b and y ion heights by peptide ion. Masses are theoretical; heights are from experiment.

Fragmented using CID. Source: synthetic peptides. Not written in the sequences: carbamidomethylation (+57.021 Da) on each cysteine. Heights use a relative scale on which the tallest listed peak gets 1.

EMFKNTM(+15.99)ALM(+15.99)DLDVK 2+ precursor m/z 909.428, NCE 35
844.906;1.00 [y14++],
779.386;0.94 [y13++],
1572.674;0.78 [b13+],
1282.602;0.61 [y11+],
836.375;0.50 [b14++],
474.292;0.39 [y4+],
849.439;0.33 [y7+],
736.355;0.28 [y6+],
1168.559;0.28 [y10+],
1344.563;0.28 [b11+],
898.380;0.22 [b7+],
1067.511;0.22 [y9+],
589.319;0.17 [y5+],
705.852;0.17 [y12++],
751.344;0.17 [b6+],
920.476;0.17 [y8+],
361.208;0.11 [y3+],
650.297;0.11 [b5+],
729.327;0.11 [b12++],
786.841;0.11 [b13++],
969.417;0.11 [b8+],
1082.501;0.11 [b9+],
1229.536;0.11 [b10+],
1410.697;0.11 [y12+],
1457.647;0.11 [b12+],
1671.743;0.11 [b14+],
408.159;0.06 [b3+],
615.272;0.06 [b10++]

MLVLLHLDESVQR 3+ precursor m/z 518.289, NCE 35
654.867;1.00 [y11++],
711.409;0.40 [y12++],
605.333;0.19 [y10++],
245.132;0.14 [b2+],
548.791;0.08 [y9++],
492.249;0.06 [y8++],
344.200;0.05 [b3+],
489.278;0.03 [y4+],
457.284;0.02 [b4+],
468.273;0.02 [b8++],
576.310;0.02 [b10++],
618.321;0.02 [y5+],
733.348;0.02 [y6+],
846.432;0.02 [y7+],
303.178;0.01 [y2+],
402.246;0.01 [y3+]

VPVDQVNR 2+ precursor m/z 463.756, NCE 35
414.222;1.00 [y7++],
730.384;0.18 [y6+],
631.316;0.16 [y5+],
197.128;0.06 [b2+],
516.289;0.06 [y4+],
827.437;0.06 [y7+],
411.224;0.03 [b4+],
289.162;0.02 [y2+],
296.197;0.02 [b3+],
365.696;0.02 [y6++],
388.230;0.02 [y3+],
539.282;0.01 [b5+]

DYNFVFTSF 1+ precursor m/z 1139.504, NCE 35
974.425;1.00 [b8+],
887.393;0.65 [b7+],
639.277;0.53 [b5+],
786.346;0.51 [b6+],
540.209;0.19 [b4+],
600.303;0.07 [y5+],
501.234;0.06 [y4+],
861.414;0.06 [y7+],
393.140;0.05 [b3+],
747.371;0.05 [y6+]

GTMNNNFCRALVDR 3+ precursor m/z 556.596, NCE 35
689.821;1.00 [b12++],
755.356;0.75 [y12++],
575.793;0.24 [y9++],
632.814;0.24 [y10++],
518.771;0.23 [y8++],
389.214;0.20 [y3+],
445.237;0.20 [y7++],
365.222;0.12 [y6++],
502.298;0.10 [y4+],
548.227;0.10 [b9++],
640.287;0.09 [b11++],
747.335;0.06 [b13++],
573.336;0.05 [y5+],
175.119;0.04 [y1+],
290.146;0.03 [y2+],
583.745;0.03 [b10++],
404.160;0.02 [b4+],
518.203;0.02 [b5+],
779.314;0.01 [b7+]

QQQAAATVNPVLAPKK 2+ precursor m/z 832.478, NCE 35
1137.699;1.00 [y11+],
866.546;0.90 [y8+],
1066.662;0.80 [y10+],
1208.736;0.60 [y12+],
372.261;0.50 [y3+],
443.298;0.50 [y4+],
752.503;0.50 [y7+],
965.614;0.40 [y9+],
556.382;0.30 [y5+],
1279.773;0.30 [y13+],
759.425;0.20 [b15++],
768.449;0.20 [y15++],
1292.696;0.20 [b13+],
1407.832;0.20 [y14+],
640.390;0.10 [y13++],
704.420;0.10 [y14++],
798.410;0.10 [b8+],
1221.659;0.10 [b12+]